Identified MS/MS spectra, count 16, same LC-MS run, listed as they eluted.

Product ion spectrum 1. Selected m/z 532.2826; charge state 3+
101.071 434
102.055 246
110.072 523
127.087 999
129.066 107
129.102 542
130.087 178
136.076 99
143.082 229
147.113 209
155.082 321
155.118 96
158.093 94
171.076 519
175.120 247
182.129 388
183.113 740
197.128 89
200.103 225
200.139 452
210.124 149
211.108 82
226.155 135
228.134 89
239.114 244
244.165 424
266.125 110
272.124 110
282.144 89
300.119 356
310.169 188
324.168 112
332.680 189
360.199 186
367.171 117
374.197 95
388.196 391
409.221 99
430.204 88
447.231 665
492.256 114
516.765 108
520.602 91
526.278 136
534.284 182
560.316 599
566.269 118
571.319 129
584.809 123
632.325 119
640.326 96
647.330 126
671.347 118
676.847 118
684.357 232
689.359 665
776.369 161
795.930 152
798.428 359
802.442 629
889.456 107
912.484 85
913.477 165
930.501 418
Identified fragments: y(4) at 447.231, y(6) at 689.359, y(7) at 802.442, y(5) at 560.316, imm. H at 110.072, a(2) at 200.139, a(1) at 101.071, y(8) at 930.501, b(7)-H2O++ at 388.196, y(1) at 175.120, imm. E at 102.055, int(TH) at 239.114, y(12)++ at 684.357, int(AQ) at 200.103, y(3) at 360.199, y(9)++ at 534.284, y(8)-NH3 at 913.477, b(7)-NH3 at 776.369, b(2)-H2O at 210.124, prec-H2O+++ at 526.278, b(6)-H2O at 647.330, y(10)++ at 584.809, y(6)-H2O at 671.347, int(QTH) at 367.171, b(6)-H2O++ at 324.168, int(HQ) at 266.125, b(8)-NH3 at 889.456, b(4)-H2O at 409.221, y(11)-NH3++ at 640.326, y(1)-NH3 at 158.093, b(2) at 228.134, b(3)-NH3 at 282.144, y(4)-NH3 at 430.204, y(8)-H2O at 912.484, b(2)-NH3 at 211.108
Potential peptides:
  QVAQTHQIEISGQR, 99%
PTMs: none | Mass error: +2.3 ppm | Cleavages seen: 10 of 13 | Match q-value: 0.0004 | Source protein: Replication factor C subunit 3 (RfC38, Q7KLW6) | Organism: Drosophila melanogaster | Neutral mass: 1593.826 Da | Residues whose order the peaks leave open: Q1-V2, A3-Q4, G12-Q13

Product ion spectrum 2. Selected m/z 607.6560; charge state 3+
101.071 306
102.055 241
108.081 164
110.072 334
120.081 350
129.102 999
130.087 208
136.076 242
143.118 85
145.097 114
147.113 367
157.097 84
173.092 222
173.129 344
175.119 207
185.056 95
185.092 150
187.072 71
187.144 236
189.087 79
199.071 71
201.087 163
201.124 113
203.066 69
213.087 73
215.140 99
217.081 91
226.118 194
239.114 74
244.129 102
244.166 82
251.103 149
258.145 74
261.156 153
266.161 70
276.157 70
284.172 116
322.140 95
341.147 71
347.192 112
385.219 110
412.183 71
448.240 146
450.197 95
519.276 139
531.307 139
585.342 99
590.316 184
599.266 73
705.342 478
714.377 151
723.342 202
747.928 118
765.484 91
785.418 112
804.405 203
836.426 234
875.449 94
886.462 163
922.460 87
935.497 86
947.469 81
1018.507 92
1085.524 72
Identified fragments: y(1)-H2O at 129.102, y(1) at 147.113, a(2) at 173.129, imm. H at 110.072, imm. Q at 101.071, imm. E at 102.055, b(8) at 836.426, y(1)-NH3 at 130.087, b(7) at 723.342, y(8) at 886.462, y(6) at 714.377, y(2) at 284.172, b(2) at 201.124, y(7) at 785.418, y(3) at 385.219, b(9) at 935.497, y(2)-H2O at 266.161
Potential peptides:
  SIQAHGELVTAETVTHK, 99%
PTMs: none | Mass error: +1.8 ppm | Cleavages seen: 9 of 16 | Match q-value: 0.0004 | Source protein: Phenylalanine--tRNA ligase alpha subunit (alpha-PheRS, Q9W3J5) | Organism: Drosophila melanogaster | Neutral mass: 1819.946 Da | Residues whose order the peaks leave open: S1-I2, Q3-E7, E12-V14

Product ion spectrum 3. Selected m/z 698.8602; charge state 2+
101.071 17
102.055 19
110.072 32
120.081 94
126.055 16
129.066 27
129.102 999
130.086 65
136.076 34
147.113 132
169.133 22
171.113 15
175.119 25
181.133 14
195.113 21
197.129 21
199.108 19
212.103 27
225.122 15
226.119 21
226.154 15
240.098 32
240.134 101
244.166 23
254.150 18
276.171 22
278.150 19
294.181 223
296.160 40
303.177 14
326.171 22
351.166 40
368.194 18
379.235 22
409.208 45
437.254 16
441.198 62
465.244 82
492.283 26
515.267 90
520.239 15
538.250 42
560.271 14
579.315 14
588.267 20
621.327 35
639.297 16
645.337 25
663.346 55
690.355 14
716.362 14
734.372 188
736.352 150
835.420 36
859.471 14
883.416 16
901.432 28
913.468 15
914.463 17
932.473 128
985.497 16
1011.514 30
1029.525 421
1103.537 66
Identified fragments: y(1)-H2O at 129.102, y(9) at 1029.525, y(2) at 294.181, y(6) at 734.372, y(1) at 147.113, y(8) at 932.473, imm. F at 120.081, y(9)++ at 515.267, b(4) at 465.244, b(10) at 1103.537, y(1)-NH3 at 130.086, int(PVED) at 441.198, b(6) at 663.346, y(3) at 409.208, y(4) at 538.250, b(3)-NH3 at 351.166, int(PPT) at 296.160, y(7) at 835.420, int(PPTPVE) at 621.327, b(2) at 240.098, y(9)-H2O at 1011.514, a(2) at 212.103, int(PPTPV) at 492.283, b(6)-H2O at 645.337, int(PVE) at 326.171, int(PV-CO) at 169.133, y(2)-H2O at 276.171, int(PP) at 195.113, int(PV) at 197.129, int(PVEDF) at 588.267, int(PT) at 199.108, int(PPT-H2O) at 278.150, imm. E at 102.055, b(3) at 368.194, imm. Q at 101.071, y(8)-H2O at 914.463, a(4) at 437.254, int(PTPVED) at 639.297, y(4)-H2O at 520.239, int(PT-CO) at 171.113, int(KP) at 226.154, y(10)++ at 579.315, b(8) at 859.471, y(6)-H2O at 716.362
Potential peptides:
  (-17.03)-QQKPPTPVEDFK, 99%
PTMs: cyclisation to pyroglutamate on the N-terminus | Mass error: +1.7 ppm | Cleavages seen: 9 of 11 | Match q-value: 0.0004 | Source protein: Rasputin (rin, Q9NH72) | Organism: Drosophila melanogaster | Neutral mass: 1395.706 Da | Residues whose order the peaks leave open: Q1-Q2, P7-V8

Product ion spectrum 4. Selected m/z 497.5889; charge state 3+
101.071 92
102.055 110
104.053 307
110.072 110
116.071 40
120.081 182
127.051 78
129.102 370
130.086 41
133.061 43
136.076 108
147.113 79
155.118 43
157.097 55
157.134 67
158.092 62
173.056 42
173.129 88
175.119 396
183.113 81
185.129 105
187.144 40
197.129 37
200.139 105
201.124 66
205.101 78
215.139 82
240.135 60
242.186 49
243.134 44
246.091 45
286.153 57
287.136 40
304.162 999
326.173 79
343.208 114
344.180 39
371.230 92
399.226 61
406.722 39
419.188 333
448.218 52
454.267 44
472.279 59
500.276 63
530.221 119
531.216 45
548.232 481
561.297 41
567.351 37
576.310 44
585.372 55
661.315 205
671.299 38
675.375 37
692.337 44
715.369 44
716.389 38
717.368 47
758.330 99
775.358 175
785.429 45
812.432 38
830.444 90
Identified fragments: y(2) at 304.162, y(4) at 548.232, y(1) at 175.119, y(3) at 419.188, imm. M at 104.053, y(5) at 661.315, y(6) at 775.358, y(4)-H2O at 530.221, imm. E at 102.055, y(6)-NH3 at 758.330, b(3) at 371.230, b(7) at 830.444, int(LT) at 215.139, int(ELT-H2O) at 326.173, y(1)-NH3 at 158.092, int(KELT) at 472.279, y(2)-H2O at 286.153, b(2) at 242.186, int(MN) at 246.091, int(EL) at 243.134, y(2)-NH3 at 287.136, int(LT-CO) at 187.144, int(ELT) at 344.180, b(7)-H2O++ at 406.722, b(7)-H2O at 812.432, int(LT-H2O) at 197.129, b(5)-H2O at 567.351
Potential peptides:
  IKELTMNIEDER, 95%
PTMs: none | Mass error: +0.2 ppm | Cleavages seen: 8 of 11 | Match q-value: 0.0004 | Neutral mass: 1489.745 Da | Residues whose order the peaks leave open: I1-K2, L4-M6

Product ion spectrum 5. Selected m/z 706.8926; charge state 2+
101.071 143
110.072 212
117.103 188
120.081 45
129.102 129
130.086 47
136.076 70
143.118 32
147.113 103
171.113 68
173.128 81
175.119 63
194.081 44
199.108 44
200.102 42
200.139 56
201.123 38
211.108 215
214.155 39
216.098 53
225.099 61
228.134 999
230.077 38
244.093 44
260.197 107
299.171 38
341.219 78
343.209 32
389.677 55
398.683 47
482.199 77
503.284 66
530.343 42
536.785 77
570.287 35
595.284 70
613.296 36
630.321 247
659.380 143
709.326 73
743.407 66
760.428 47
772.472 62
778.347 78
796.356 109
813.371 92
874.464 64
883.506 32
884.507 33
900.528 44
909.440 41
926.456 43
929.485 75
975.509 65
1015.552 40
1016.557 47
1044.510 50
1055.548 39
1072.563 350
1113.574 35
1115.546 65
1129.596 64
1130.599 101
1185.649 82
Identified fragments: b(2) at 228.134, y(10) at 1072.563, b(2)-NH3 at 211.108, imm. Q at 101.071, y(1)-H2O at 129.102, y(2) at 260.197, y(1) at 147.113, y(11) at 1185.649, b(3) at 341.219, y(10)++ at 536.785, int(PT-CO) at 171.113, y(4) at 503.284, y(9) at 975.509, y(8) at 874.464, a(2) at 200.139, int(TN) at 216.098, y(1)-NH3 at 130.086, int(PT) at 199.108, int(QD) at 244.093, int(PTNTGV) at 570.287
Potential peptides:
  VQLPTNTGVQDIK, 99%
PTMs: none | Mass error: +2.5 ppm | Cleavages seen: 7 of 12 | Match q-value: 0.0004 | Source protein: GM03859p (Kots, Q8T3N7) | Organism: Drosophila melanogaster | Neutral mass: 1411.771 Da | Residues whose order the peaks leave open: V1-Q2, N6-V9, Q10-D11

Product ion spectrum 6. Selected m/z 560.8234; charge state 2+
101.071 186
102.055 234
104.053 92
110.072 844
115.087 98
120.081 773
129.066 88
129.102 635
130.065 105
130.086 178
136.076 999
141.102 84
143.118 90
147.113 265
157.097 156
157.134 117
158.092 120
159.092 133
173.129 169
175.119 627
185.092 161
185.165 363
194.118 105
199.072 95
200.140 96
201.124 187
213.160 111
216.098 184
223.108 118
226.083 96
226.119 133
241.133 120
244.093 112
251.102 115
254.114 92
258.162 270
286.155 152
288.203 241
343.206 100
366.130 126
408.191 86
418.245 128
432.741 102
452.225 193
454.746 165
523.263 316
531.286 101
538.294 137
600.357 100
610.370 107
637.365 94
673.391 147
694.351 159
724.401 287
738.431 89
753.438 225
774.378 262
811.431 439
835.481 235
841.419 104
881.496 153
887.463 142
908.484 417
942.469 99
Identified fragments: imm. Y at 136.076, y(1) at 175.119, y(7) at 811.431, y(8) at 908.484, a(2) at 185.165, y(6) at 724.401, y(2) at 288.203, y(8)++ at 454.746, y(4) at 538.294, y(1)-NH3 at 158.092, b(2) at 213.160, y(5) at 637.365
Potential peptides:
  VLPSSVSYLR, 99%
PTMs: none | Mass error: +3.1 ppm | Cleavages seen: 7 of 9 | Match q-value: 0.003 | Source protein: Acyl-coenzyme A oxidase (Dmel\CG4586, Q9W3U0) | Organism: Drosophila melanogaster | Neutral mass: 1119.632 Da | Residues whose order the peaks leave open: V1-L2, S7-Y8

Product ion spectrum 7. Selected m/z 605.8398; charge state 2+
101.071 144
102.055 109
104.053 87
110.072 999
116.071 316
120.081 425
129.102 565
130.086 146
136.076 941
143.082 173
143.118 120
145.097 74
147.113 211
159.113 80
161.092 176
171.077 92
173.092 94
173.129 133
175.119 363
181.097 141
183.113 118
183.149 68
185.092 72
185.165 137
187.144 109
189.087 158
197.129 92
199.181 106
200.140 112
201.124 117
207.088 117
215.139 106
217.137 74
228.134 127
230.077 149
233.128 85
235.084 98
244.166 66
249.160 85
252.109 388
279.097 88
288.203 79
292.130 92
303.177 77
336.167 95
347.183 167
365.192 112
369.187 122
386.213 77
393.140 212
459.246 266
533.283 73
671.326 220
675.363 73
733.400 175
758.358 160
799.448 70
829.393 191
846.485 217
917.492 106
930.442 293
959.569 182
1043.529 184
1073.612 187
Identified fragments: imm. H at 110.072, imm. F at 120.081, b(2) at 252.109, y(1) at 175.119, y(7) at 846.485, y(9) at 1073.612, y(8) at 959.569, y(6) at 733.400, b(3)-H2O at 347.183, y(3)-NH3 at 369.187, b(3) at 365.192, b(2)-NH3 at 235.084, y(3) at 386.213, y(4) at 533.283
Potential peptides:
  HNILTVFPNR, 99%
PTMs: none | Mass error: +2.6 ppm | Cleavages seen: 7 of 9 | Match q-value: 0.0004 | Neutral mass: 1209.665 Da | Residues whose order the peaks leave open: T5-V6, P8-N9

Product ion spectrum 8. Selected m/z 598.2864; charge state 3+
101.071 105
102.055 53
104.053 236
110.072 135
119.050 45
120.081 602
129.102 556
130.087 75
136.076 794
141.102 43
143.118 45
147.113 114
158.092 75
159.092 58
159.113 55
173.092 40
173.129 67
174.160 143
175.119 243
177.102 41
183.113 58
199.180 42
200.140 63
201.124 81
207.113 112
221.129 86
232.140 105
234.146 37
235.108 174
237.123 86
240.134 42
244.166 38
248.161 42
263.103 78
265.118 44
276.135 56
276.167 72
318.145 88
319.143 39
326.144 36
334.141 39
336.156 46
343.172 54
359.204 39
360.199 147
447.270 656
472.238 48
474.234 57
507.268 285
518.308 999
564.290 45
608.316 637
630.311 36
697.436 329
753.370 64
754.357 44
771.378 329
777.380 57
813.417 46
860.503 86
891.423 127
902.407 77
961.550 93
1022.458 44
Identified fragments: imm. Y at 136.076, y(5) at 608.316, imm. F at 120.081, y(6) at 771.378, y(4) at 507.268, y(1) at 175.119, imm. M at 104.053, y(3) at 360.199, b(8) at 891.423, imm. Q at 101.071, y(2) at 232.140, int(YT-CO) at 237.123, y(1)-NH3 at 158.092, y(6)-H2O at 753.370, b(7) at 777.380, int(FQ) at 276.135, y(3)-NH3 at 343.172, imm. E at 102.055, b(4) at 472.238, int(YT) at 265.118, y(6)-NH3 at 754.357, b(9) at 1022.458, int(GFN) at 319.143, b(6) at 630.311
Potential peptides:
  VKEDTGFNMYTFQGR, 98%
PTMs: none | Mass error: +6.9 ppm | Cleavages seen: 10 of 14 | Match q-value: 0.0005 | Source protein: Eukaryotic translation initiation factor 3 subunit B (eIF3b, Q0E940) | Organism: Drosophila melanogaster | Neutral mass: 1791.837 Da | Residues whose order the peaks leave open: V1-D4, T5-G6

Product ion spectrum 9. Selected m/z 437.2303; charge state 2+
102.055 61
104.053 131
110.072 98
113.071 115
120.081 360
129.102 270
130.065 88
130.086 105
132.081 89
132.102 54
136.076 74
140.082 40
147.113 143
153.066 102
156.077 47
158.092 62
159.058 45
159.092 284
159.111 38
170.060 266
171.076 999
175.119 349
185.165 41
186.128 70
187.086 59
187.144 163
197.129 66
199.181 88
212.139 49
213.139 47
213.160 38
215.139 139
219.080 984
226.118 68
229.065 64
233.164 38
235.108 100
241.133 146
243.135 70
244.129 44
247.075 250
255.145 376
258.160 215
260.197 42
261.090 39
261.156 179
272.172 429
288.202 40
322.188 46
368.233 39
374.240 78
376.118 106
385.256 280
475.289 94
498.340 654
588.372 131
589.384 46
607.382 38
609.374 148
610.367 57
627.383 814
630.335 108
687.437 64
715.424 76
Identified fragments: a(2) at 219.080, y(5) at 627.383, y(4) at 498.340, y(2) at 272.172, y(2)-NH3 at 255.145, y(1) at 175.119, y(3) at 385.256, b(2) at 247.075, y(5)-H2O at 609.374, int(EL-CO) at 215.139, imm. M at 104.053, b(3) at 376.118, int(EL) at 243.135, b(2)-H2O at 229.065, y(1)-NH3 at 158.092, imm. E at 102.055, int(ME) at 261.090, y(3)-NH3 at 368.233
Potential peptides:
  DMELLPR, 99%
PTMs: none | Mass error: +4.0 ppm | Cleavages seen: 5 of 6 | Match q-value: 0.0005 | Source protein: LD17001p (rdog, Q961D3) | Organism: Drosophila melanogaster | Neutral mass: 872.446 Da | Residues whose order the peaks leave open: D1-M2
Further peaks fit a co-eluting peptide: WVITLNK, charge 2, m/z 437.26; its peaks: y(1) at 147.113, y(2) at 261.156, y(3) at 374.240, y(4) at 475.289, y(5) at 588.372, y(6) at 687.437

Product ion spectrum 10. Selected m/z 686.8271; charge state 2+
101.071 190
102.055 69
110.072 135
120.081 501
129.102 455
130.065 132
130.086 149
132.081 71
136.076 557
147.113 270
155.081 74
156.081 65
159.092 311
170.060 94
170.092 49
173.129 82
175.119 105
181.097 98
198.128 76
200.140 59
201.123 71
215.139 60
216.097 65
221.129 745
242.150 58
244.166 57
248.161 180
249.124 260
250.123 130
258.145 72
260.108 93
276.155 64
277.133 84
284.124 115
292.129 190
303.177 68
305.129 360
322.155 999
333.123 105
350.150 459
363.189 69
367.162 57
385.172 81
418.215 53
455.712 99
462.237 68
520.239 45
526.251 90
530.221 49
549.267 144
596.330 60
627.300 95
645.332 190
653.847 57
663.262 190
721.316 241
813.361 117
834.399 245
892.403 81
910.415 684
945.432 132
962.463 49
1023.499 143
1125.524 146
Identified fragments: a(2) at 322.155, y(8) at 910.415, imm. Y at 136.076, b(2) at 350.150, y(1)-H2O at 129.102, imm. W at 159.092, y(1) at 147.113, int(PGETYD) at 663.262, y(2) at 248.161, y(1)-NH3 at 130.086, y(9) at 1023.499, y(7) at 813.361, int(PGE) at 284.124, y(8)++ at 455.712, y(5) at 627.300, y(4) at 526.251, int(PGET) at 385.172, y(8)-H2O at 892.403, imm. E at 102.055, y(3) at 363.189
Potential peptides:
  WYLPGETYDTK, 99%
PTMs: none | Mass error: +3.6 ppm | Cleavages seen: 8 of 10 | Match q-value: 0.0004 | Neutral mass: 1371.640 Da | Residues whose order the peaks leave open: W1-Y2, G5-E6

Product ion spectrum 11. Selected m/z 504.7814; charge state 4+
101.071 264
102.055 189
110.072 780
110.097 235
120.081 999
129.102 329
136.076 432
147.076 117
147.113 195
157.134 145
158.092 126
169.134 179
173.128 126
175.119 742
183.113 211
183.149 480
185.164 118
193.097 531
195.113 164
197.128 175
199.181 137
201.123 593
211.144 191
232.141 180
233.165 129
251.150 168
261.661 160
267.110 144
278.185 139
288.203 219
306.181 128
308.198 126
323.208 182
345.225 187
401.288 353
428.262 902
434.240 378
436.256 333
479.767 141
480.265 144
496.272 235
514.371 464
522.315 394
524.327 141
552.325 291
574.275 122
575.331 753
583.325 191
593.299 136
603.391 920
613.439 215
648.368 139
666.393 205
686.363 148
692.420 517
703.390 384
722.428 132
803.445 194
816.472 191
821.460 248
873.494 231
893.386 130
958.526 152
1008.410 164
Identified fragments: imm. H at 110.072, y(1) at 175.119, y(6) at 692.420, imm. Y at 136.076, imm. Q at 101.071, y(7) at 821.460, y(7)-H2O at 803.445, imm. E at 102.055, y(3) at 345.225, y(2) at 232.141, a(2) at 169.134, b(2) at 197.128, y(8) at 958.526, y(8)++ isotope at 480.265, y(8)++ at 479.767, y(11)-NH3++ at 648.368, y(1)-NH3 at 158.092
Potential peptides:
  VPLSSGYQLLHEPLHLGR, 90%
PTMs: none | Mass error: +0.6 ppm | Cleavages seen: 7 of 17 | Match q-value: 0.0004 | Source protein: EG:8D8.1 protein (fs(1)N, O76904) | Organism: Drosophila melanogaster | Neutral mass: 2015.096 Da | Residues whose order the peaks leave open: V1-P2, L3-L10, P13-H15

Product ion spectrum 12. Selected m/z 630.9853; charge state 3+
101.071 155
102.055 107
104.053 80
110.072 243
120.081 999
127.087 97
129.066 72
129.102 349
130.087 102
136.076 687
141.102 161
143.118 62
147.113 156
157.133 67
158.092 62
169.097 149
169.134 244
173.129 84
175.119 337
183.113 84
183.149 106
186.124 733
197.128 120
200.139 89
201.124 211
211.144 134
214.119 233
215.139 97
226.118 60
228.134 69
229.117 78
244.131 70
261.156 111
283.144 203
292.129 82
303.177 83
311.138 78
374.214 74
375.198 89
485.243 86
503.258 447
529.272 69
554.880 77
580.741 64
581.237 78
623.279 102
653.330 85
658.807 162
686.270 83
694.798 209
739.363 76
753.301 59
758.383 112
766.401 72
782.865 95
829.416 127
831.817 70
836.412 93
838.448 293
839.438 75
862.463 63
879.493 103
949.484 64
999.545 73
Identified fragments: imm. F at 120.081, a(2) at 186.124, y(1)-H2O at 129.102, imm. H at 110.072, b(2) at 214.119, y(1) at 147.113, y(2) at 261.156, imm. E at 102.055, y(1)-NH3 at 130.087, y(13)++ at 782.865, y(3) at 375.198, y(12)++ at 739.363, y(8) at 999.545, y(2)-NH3 at 244.131, y(7) at 862.463
Potential peptides:
  NVISSDFEHFLNLNNK, 99%
PTMs: none | Mass error: +3.6 ppm | Cleavages seen: 8 of 15 | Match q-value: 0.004 | Neutral mass: 1889.934 Da | Residues whose order the peaks leave open: N1-V2, S5-E8, F10-L13

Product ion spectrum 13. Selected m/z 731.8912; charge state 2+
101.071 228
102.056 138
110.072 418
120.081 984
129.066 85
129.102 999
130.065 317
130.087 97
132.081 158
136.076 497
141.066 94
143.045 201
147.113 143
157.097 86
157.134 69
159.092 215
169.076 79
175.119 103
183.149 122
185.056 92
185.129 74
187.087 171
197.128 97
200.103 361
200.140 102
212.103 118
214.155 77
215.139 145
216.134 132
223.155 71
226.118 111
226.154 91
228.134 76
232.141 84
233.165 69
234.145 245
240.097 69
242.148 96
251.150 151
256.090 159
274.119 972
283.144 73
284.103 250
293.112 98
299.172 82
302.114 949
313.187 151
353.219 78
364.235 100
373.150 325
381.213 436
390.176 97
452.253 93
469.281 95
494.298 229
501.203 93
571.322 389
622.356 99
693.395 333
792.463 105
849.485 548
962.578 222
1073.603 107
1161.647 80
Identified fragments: y(1)-H2O at 129.102, imm. F at 120.081, a(2) at 274.119, b(2) at 302.114, y(8) at 849.485, y(3) at 381.213, int(AQ) at 200.103, y(6) at 693.395, b(3) at 373.150, b(2)-H2O at 284.103, y(2) at 234.145, y(4) at 494.298, imm. Q at 101.071, imm. W at 159.092, int(AQL) at 313.187, y(1) at 147.113, y(2)-H2O at 216.134, y(10)-NH3 at 1073.603, y(7) at 792.463, y(5) at 622.356, y(1)-NH3 at 130.087, int(QL) at 242.148, int(GV) at 157.097, int(QLG) at 299.172, int(QL-CO) at 214.155, int(GVA) at 228.134
Potential peptides:
  DWAQLGVAQLFSK, 99%
PTMs: none | Mass error: +4.3 ppm | Cleavages seen: 10 of 12 | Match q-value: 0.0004 | Neutral mass: 1461.768 Da | Residues whose order the peaks leave open: D1-W2, Q4-L5

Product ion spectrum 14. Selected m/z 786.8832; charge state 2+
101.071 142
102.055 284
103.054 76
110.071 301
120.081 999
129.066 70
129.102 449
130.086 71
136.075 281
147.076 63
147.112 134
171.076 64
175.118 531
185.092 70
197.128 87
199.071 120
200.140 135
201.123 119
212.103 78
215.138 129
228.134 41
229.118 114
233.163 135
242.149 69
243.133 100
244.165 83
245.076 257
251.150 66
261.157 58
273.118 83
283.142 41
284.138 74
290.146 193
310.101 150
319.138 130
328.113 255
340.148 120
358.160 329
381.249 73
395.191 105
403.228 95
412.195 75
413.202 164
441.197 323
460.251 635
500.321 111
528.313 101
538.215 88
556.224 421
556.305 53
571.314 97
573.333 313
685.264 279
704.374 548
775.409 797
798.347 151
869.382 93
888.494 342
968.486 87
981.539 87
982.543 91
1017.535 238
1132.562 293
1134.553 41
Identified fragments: y(7) at 775.409, y(4) at 460.251, y(6) at 704.374, y(1) at 175.118, b(5) at 556.224, y(8) at 888.494, int(ELD) at 358.160, b(4) at 441.197, y(5) at 573.333, y(10) at 1132.562, imm. E at 102.055, b(6) at 685.264, int(DE) at 245.076, b(3) at 328.113, y(9) at 1017.535, y(2) at 290.146, a(4) at 413.202, b(7) at 798.347, b(3)-H2O at 310.101, imm. Q at 101.071, int(EL-CO) at 215.138, int(ELD-H2O) at 340.148, b(2) at 199.071, int(LD-CO) at 201.123, int(LD) at 229.118, int(EL) at 243.133, y(3) at 403.228, b(8) at 869.382, b(5)-H2O at 538.215, y(2)-NH3 at 273.118, a(2) at 171.076, y(5)-NH3 at 556.305
Potential peptides:
  (-17.03)-QSELDELAMLGIDR, 99%
PTMs: cyclisation to pyroglutamate on the N-terminus | Mass error: +1.1 ppm | Cleavages seen: 12 of 13 | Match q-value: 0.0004 | Source protein: Zinc finger matrin-type protein CG9776 (CG9776, Q9V468) | Organism: Drosophila melanogaster | Neutral mass: 1571.752 Da | Residues whose order the peaks leave open: Q1-S2

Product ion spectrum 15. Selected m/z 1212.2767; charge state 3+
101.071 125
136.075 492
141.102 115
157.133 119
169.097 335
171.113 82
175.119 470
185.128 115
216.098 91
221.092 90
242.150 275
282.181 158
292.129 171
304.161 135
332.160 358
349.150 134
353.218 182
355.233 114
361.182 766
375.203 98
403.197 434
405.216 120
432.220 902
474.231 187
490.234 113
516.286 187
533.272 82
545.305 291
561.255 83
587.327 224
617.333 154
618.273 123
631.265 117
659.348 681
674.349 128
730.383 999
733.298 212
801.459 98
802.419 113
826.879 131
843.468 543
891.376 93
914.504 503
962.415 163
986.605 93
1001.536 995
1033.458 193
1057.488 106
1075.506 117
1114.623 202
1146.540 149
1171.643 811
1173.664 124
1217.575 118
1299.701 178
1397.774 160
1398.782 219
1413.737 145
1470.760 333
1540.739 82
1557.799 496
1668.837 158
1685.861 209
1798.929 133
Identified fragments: y(7) at 730.383, y(10) at 1001.536, y(4) at 432.220, y(12) at 1171.643, y(3) at 361.182, y(6) at 659.348, y(8) at 843.468, y(9) at 914.504, y(16) at 1557.799, imm. Y at 136.075, y(1) at 175.119, int(PAYA) at 403.197, int(PAY) at 332.160, int(PA) at 169.097, y(15) at 1470.760, y(5) at 545.305, int(QL) at 242.150, y(17) at 1685.861, y(11) at 1114.623, b(5) at 516.286, b(4) at 353.218, y(13) at 1299.701, int(YQ) at 292.129, y(17)-NH3 at 1668.837, b(3) at 282.181, b(13) at 1146.540, y(14) at 1413.737, y(2) at 304.161, int(GYQ) at 349.150, y(18) at 1798.929, b(7) at 674.349, imm. Q at 101.071, int(YQL) at 405.216, a(2) at 157.133, b(14) at 1217.575, b(12) at 1075.506, b(2) at 185.128, int(PA-CO) at 141.102, int(QLL) at 355.233, b(12)-H2O at 1057.488, int(QS) at 216.098, int(GY) at 221.092, int(GL) at 171.113
Potential peptides:
  ALPAYASGADSAAASAGYQLLQSGNQGLSALANIAGER, 99%
PTMs: none | Mass error: +1.6 ppm | Cleavages seen: 26 of 37 | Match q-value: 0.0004 | Neutral mass: 3633.808 Da | Residues whose order the peaks leave open: A1-L2, A6-S7, G8-A12, S15-L20

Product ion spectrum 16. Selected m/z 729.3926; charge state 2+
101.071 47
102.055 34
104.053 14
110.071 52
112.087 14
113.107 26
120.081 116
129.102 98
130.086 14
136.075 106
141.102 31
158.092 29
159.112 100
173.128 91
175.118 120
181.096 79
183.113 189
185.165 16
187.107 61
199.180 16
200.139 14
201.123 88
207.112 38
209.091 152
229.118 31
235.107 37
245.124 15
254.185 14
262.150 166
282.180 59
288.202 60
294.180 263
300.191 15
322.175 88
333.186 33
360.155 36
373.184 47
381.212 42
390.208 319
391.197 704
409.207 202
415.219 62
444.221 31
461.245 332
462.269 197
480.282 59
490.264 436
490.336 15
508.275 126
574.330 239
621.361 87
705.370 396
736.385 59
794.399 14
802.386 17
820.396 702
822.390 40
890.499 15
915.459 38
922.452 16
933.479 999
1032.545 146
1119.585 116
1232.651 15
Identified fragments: y(9) at 933.479, y(8) at 820.396, y(7) at 705.370, y(5) at 461.245, y(4) at 390.208, y(6) at 574.330, b(4)-NH3 at 409.207, int(IS-H2O) at 183.113, y(2) at 262.150, b(2)-NH3 at 209.091, y(10) at 1032.545, b(5)-NH3 at 508.275, y(1) at 175.118, y(11) at 1119.585, int(SV-CO) at 159.112, int(IS-CO) at 173.128, b(3)-NH3 at 322.175, int(IS) at 201.123, b(6)-NH3 at 621.361, int(SVLD) at 415.219, int(SV) at 187.107, b(7)-NH3 at 736.385, int(ISV-H2O) at 282.180, a(1) at 101.071, y(4)-NH3 at 373.184, int(LDM) at 360.155, y(3) at 333.186, int(LD) at 229.118, y(5)-NH3 at 444.221, y(1)-NH3 at 158.092, y(8)-H2O at 802.386, int(ISV) at 300.191, y(2)-NH3 at 245.124, imm. M at 104.053, imm. R-NH3 at 112.087
Potential peptides:
  QPISVLDMLAGASR, 99%
PTMs: none | Mass error: -0.1 ppm | Cleavages seen: 11 of 13 | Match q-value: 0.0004 | Source protein: Trailer hitch, isoform H (tral, M9PF20) | Organism: Drosophila melanogaster | Neutral mass: 1456.771 Da | Residues whose order the peaks leave open: Q1-I3

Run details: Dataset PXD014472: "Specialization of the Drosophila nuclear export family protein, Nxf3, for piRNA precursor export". The biological material was derived from Drosophila melanogaster. The study asks how piRNA precursors from dual-strand clusters in Drosophila ovaries are exported from the nucleus, and identifies Bootlegger and Nxf3 as required factors. Nxf3 was immunoprecipitated from wild-type ovaries and its co-purifying proteins were identified by mass spectrometry. Conditions of this sample: strain: w1118; material: ovary; genotype: wild type (control); time: 3-5 days old; treatment: Nxf3 immunoprecipitation; extract: anti-Nxf3 immunoprecipitate, on-bead trypsin digest. The digesting enzyme was trypsin. Spectra from Q Exactive HF, fragmentation method HCD.